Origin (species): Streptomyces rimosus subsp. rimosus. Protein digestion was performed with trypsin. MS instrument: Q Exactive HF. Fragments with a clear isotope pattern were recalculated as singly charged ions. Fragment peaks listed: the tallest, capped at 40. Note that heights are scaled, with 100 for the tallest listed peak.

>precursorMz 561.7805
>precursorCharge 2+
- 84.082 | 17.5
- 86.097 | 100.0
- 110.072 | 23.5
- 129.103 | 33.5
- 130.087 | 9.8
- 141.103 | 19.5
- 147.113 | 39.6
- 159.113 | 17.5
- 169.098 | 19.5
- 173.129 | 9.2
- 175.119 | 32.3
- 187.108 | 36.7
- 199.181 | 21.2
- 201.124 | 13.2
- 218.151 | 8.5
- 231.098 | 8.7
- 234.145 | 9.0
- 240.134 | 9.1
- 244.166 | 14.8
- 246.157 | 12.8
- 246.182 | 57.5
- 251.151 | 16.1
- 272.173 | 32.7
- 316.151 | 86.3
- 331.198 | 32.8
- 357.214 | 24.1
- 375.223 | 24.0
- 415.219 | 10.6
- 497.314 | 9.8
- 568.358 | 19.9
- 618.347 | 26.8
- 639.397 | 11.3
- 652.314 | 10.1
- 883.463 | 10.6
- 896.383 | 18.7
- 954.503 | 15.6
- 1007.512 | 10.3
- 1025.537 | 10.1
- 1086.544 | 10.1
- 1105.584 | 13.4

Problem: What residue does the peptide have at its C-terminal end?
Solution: Arginine (R)

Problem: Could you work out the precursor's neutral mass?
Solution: Taking the proton mass 1.00728 off the m/z and then multiplying by 2 gives 1121.546 Da.

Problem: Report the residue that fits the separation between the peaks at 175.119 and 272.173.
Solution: With a residue mass of 97.053, proline (P) matches the gap of 97.054.

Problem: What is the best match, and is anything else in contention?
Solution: LLEDNHEPR (99%)

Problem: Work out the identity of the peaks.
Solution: imm. L/I 86.097, imm. H 110.072, y1 175.119, a2 199.181, y2 272.173, y5 652.314, y7 896.383

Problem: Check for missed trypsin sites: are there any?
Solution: No site was missed.

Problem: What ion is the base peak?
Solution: The peak at m/z 86.097 is imm. L/I: the immonium ion of leucine or isoleucine.